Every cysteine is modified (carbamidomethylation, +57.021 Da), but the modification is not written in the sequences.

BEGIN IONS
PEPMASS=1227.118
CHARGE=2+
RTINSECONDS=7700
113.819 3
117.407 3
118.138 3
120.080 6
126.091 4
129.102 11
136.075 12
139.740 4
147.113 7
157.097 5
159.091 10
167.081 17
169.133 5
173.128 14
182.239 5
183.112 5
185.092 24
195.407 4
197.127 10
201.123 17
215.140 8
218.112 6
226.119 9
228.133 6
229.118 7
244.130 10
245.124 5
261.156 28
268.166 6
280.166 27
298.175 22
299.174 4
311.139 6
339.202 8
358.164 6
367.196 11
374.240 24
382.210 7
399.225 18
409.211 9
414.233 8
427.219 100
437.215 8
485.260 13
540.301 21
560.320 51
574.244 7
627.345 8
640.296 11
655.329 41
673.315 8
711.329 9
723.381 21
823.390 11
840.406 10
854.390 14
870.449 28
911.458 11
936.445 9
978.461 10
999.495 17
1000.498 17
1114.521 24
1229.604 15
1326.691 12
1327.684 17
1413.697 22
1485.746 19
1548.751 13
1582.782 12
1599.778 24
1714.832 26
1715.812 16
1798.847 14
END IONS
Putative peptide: SIPSLEIDNASVLDEFYWLNK - very high, 99%
Mods: none; Share of listed intensity explained: 63%; Bond coverage: 13 of 20; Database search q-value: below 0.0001; Observed mass: 2452.221 Da; Order taken from the database: S1-I2, S4-L5, E6-A10, V12-L13
Interpreted peaks: 147.11 = y1, 261.16 = y2, 374.24 = y3, 560.32 = y4, 723.38 = y5, 870.45 = y6, 999.50 = y7, 1114.52 = y8, 1326.69 = y10, 1413.70 = y11, 978.46 = y16++, 201.12 = b2, 298.18 = b3, 129.10 = y1-H2O, 244.13 = y2-NH3, 655.33 = y10-NH3++, 183.11 = b2-H2O, 280.17 = b3-H2O, 367.20 = b4-H2O, 173.13 = a2, 157.10 = int PS-CO, 167.08 = int PS-H2O, 185.09 = int PS, 228.13 = int LN, 229.12 = int ID, 311.14 = int FY, 358.16 = int EID, 427.22 = int PSLE, 540.30 = int PSLEI, 120.08 = immonium F, 136.08 = immonium Y, 159.09 = immonium W, 1000.50 = y7 isotope, 1327.68 = y10 isotope

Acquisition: Sample origin: Staphylococcus aureus. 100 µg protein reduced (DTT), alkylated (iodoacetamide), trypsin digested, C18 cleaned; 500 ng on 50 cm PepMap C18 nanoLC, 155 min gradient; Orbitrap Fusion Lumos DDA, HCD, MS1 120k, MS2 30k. Proteins were digested with trypsin. The instrument in this experiment was Orbitrap Fusion Lumos.